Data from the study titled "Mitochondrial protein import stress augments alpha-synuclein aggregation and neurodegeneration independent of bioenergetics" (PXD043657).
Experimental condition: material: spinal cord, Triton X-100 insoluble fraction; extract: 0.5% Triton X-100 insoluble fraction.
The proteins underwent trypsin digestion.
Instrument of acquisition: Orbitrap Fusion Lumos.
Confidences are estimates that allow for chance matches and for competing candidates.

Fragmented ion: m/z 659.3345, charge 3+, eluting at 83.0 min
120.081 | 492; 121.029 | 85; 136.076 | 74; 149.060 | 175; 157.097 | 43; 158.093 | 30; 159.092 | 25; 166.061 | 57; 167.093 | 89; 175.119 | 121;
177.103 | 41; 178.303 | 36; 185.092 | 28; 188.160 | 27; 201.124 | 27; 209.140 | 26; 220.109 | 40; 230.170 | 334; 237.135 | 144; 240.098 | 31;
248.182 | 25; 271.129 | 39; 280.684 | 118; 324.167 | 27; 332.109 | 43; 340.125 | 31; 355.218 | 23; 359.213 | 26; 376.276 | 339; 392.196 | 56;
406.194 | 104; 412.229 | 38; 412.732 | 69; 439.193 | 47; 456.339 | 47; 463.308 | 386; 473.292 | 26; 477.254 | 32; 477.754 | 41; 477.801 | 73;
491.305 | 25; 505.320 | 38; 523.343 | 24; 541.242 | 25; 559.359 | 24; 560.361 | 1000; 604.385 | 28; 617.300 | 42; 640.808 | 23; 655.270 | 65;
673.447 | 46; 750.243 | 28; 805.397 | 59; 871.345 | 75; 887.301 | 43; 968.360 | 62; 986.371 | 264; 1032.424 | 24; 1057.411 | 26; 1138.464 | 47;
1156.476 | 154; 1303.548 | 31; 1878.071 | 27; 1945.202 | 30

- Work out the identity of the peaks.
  [(376.276, "y1 +K[TMT6plex]"), (463.308, "y2 +S"), (560.361, "y3 +P"), (280.684, "y3(2+)"), (673.447, "y4 +I"), (237.135, "b2 +VH"), (324.167, "b3 +S"), (439.193, "b4 +D"), (655.270, "b6 +SE"), (871.345, "b8 +TD"), (986.371, "b9 +D"), (1156.476, "b11 +IG"), (1303.548, "b12 +F"), (968.360, "b9-H2O"), (1138.464, "b11-H2O"), (209.140, "a2"), (157.097, "int PS-CO"), (185.092, "int PS"), (332.109, "int DSE"), (340.125, "int HSD"), (120.081, "imm(F)"), (230.170, "cleaved tag")]

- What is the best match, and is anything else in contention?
  VHSDSETDDIGFIPSK[TMT6plex]
Probability correct: 0.99

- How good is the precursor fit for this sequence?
  From the calculated m/z, 659.3319, an error of +4.0 ppm follows.

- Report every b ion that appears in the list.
  b2, b3, b4, b6, b8, b9, b11 and b12.

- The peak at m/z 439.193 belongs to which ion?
  The signal at m/z 439.193 is annotated b4: the first 4 residues (VHSD), charge 1+.

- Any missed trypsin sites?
  No missed cleavages.